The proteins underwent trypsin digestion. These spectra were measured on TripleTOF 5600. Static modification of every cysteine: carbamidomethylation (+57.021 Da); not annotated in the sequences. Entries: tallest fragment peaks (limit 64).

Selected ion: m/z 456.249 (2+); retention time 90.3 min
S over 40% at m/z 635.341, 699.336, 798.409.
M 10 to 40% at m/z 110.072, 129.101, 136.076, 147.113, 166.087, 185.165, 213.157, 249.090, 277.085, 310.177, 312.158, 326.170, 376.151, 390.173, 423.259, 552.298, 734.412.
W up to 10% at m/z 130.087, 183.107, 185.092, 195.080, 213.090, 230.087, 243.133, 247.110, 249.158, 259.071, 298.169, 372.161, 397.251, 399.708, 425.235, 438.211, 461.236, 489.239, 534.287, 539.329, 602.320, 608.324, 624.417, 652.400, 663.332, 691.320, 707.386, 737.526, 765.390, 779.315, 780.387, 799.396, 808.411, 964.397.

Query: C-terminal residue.
K = lysine.

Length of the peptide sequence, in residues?
Residue count: 7.

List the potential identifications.
IVM[Oxidation]ELYK (very high, 99%)

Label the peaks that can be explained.
699.336 y5, 798.409 y6, 635.341 y5-CH4SO, 185.165 a2, 734.412 y6-CH4SO, 310.177 y2, 277.085 M[Oxidation]E internal, 390.173 M[Oxidation]EL internal, 129.101 y1-H2O, 423.259 y3, 552.298 y4, 136.076 imm. Y, 147.113 y1, 213.157 b2, 249.090 M[Oxidation]E-CO internal, 247.110 VM[Oxidation] internal, 399.708 y6++, 130.087 y1-NH3, 489.239 b4, 243.133 EL internal, 372.161 M[Oxidation]EL-H2O internal, 534.287 y4-H2O, 602.320 b5, 780.387 y6-H2O, 765.390 b6